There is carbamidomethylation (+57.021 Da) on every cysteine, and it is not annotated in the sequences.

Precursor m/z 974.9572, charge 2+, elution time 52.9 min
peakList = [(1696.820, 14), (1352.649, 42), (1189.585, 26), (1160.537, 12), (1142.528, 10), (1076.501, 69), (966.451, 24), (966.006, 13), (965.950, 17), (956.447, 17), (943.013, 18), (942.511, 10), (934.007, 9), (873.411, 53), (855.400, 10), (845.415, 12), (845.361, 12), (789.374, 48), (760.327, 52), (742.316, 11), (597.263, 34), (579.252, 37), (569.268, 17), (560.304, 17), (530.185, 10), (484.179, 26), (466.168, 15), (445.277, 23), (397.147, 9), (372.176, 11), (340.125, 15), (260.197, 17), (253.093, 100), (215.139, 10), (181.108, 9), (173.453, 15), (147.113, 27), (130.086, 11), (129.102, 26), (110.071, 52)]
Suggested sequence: HDSGSIYITWGGDDNAIK
Probability correct: 99%
Modifications: none; Molecular formula: C85H125N23O30; Theoretical neutral mass: 1947.8963 Da; Error: +1.8 ppm; Share of listed intensity explained: 90%; Bonds covered: 12 of 17; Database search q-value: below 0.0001; From protein: Fibronectin domain-containing lipoprotein (SMUL_0845, A0AA86AM29); Protein positions: 322-339; Stretches of unproven order: H1-D2, T9-W10, G11-D13, N15-A16
Explained peaks: H immonium at 110.07, y1-H2O at 129.10, y1-NH3 at 130.09, y1 at 147.11, int IT at 215.14, b2 at 253.09, y2 at 260.20, b3 at 340.13, b4 at 397.15, y4 at 445.28, b5-H2O at 466.17, b5 at 484.18, y5 at 560.30, a6 at 569.27, b6-H2O at 579.25, b6 at 597.26, b7-H2O at 742.32, b7 at 760.33, y8 at 789.37, b16++ at 845.36, a8 at 845.42, b8-H2O at 855.40, b8 at 873.41, b9-H2O at 956.45, prec-H2O++ at 965.95, prec-NH3++ at 966.45, y10 at 1076.50, b10-H2O at 1142.53, b10 at 1160.54, y11 at 1189.59, y12 at 1352.65, y16 at 1696.82

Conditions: The study's record names Sulfurospirillum multivorans and Sulfurospirillum cavolei NBRC 109482. Recorded for this sample: material: cells; extract: crude extract, short SDS gel cleanup. Protease for the digest: trypsin. How were the spectra acquired? On Orbitrap Fusion, using HCD.